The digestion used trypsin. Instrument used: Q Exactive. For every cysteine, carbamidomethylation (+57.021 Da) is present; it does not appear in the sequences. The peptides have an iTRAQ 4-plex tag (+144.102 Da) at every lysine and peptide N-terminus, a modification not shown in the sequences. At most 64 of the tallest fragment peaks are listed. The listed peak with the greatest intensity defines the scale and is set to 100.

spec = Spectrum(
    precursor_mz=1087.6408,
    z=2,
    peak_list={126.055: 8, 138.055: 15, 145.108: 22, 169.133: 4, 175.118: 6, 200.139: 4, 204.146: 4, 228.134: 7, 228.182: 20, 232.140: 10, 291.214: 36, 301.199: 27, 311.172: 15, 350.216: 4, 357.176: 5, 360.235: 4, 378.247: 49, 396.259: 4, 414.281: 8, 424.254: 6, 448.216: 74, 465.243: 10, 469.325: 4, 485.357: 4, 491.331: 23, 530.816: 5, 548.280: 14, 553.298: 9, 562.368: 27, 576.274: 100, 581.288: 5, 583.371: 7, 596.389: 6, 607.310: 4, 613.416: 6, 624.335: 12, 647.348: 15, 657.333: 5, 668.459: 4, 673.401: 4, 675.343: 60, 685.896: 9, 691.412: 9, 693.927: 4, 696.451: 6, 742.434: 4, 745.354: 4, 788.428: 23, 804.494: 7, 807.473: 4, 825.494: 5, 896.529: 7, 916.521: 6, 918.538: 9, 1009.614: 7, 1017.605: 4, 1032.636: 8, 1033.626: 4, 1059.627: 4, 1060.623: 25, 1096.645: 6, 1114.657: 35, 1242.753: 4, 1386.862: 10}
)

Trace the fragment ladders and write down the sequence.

Charge 2+ and m/z 1087.6408 put the neutral mass of the precursor at 2173.267 Da.

In the y series, reading runs from the C-terminus and begins at water plus a proton (19.018):
y1 291.214: +272.196 = K(+144.10)
y2 378.247: +87.033 = S
y3 491.331: +113.084 = L/I
y4 562.368: +71.037 = A
y5 691.412: +129.044 = E
y6 804.494: +113.082 = L/I
y7 918.538: +114.044 = N
y8 1017.605: +99.067 = V
y9 1114.657: +97.052 = P
y10 1386.862: +272.205 = K(+144.10)
Delta mass, final y ion to intact peptide (MH+): 787.41 = an unassigned stretch

b ladder, read from the N-terminal end, beginning with a proton (1.007):
b1 232.140: +231.133 = S with the terminal +144.10
b3 448.216: +216.076 = a gap, perhaps D + T, or E + S
b4 576.274: +128.058 = Q
b5 675.343: +99.069 = V
b6 788.428: +113.085 = L/I
b7 1060.623: +272.195 = K(+144.10)

Sequence with mass gaps: S<gap 216.076>QVLKPVNLEALSK. Mass does not tell L from I, so L stands for either.

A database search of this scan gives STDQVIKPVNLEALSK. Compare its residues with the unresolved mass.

216.076 Da is TD, whose residues add up to 216.075.
The peptide's calculated mass is 2173.268 Da.

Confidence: 99%
Fragment annotation: intact tag at 145.108 | int QV-CO at 200.139 | a1 at 204.146 | int QV at 228.134 | b1 at 232.140 | y1 at 291.214 | int PVN at 311.172 | int NLE at 357.176 | y2-H2O at 360.235 | y2 at 378.247 | int PVNL at 424.254 | b3 at 448.216 | int KPV at 469.325 | int VIK at 485.357 | y3 at 491.331 | a4 at 548.280 | int PVNLE at 553.298 | y4 at 562.368 | b4 at 576.274 | int KPVN at 583.371 | int QVIK at 613.416 | int PVNLEA at 624.335 | a5 at 647.348 | b5-H2O at 657.333 | y5-H2O at 673.401 | b5 at 675.343 | b10^2 at 685.896 | y5 at 691.412 | y10^2 at 693.927 | b11^2 at 742.434 | b6 at 788.428 | y6 at 804.494 | y7 at 918.538 | y8 at 1017.605 | b7 at 1060.623 | y9-H2O at 1096.645 | y9 at 1114.657 | y10 at 1386.862